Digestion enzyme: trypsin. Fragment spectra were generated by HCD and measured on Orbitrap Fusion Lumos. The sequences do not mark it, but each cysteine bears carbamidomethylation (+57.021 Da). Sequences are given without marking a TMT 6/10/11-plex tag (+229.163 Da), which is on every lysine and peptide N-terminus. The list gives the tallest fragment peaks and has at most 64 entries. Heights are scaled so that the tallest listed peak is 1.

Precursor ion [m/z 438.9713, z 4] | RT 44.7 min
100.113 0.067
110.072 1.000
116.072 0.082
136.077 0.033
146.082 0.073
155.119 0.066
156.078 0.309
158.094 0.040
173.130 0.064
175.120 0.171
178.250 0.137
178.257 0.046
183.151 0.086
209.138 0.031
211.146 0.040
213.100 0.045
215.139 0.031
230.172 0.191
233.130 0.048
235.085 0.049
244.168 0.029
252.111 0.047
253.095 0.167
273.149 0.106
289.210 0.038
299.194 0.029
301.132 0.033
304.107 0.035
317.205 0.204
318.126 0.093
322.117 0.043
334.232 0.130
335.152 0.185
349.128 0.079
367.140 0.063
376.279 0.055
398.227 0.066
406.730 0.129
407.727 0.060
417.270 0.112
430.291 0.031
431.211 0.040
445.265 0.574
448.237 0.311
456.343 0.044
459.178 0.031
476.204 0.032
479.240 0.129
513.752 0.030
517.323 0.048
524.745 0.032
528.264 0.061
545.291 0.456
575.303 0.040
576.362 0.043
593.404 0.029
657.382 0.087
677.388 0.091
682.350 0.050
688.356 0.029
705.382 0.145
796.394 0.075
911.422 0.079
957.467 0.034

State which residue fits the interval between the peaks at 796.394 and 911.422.
The spacing of 115.028 matches aspartate (D), whose residue mass is 115.027.

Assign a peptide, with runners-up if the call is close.
SQPYHDNHPLCR - 99%

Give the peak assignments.
110.072 imm H
136.077 imm Y
158.094 y1-17
175.120 y1
183.151 internal PL-28
211.146 internal PL
230.172 tag ion
252.111 internal NH
253.095 internal HD
273.149 y4^2
289.210 a1
301.132 internal YH
317.205 b1
318.126 y2-17
335.152 y2
367.140 internal HDN
417.270 a2
431.211 y3-17
445.265 b2
448.237 y3
479.240 b6^2
524.745 y8^2
528.264 y4-17
545.291 y4
677.388 a4
682.350 y5
688.356 b4-17
705.382 b4
796.394 y6
911.422 y7
957.467 b6

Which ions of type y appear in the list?
y1, y2, y3, y4, y5, y6, y7 and y8.

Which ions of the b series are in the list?
b1, b2, b4 and b6.

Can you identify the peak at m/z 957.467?
Ion b6 is the peak at m/z 957.467: the first 6 residues (SQPYHD), charge 1+.

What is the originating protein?
DEAD/DEAH box helicase domain protein (Dhaf_0631, B8FV51), residues 1497 to 1508.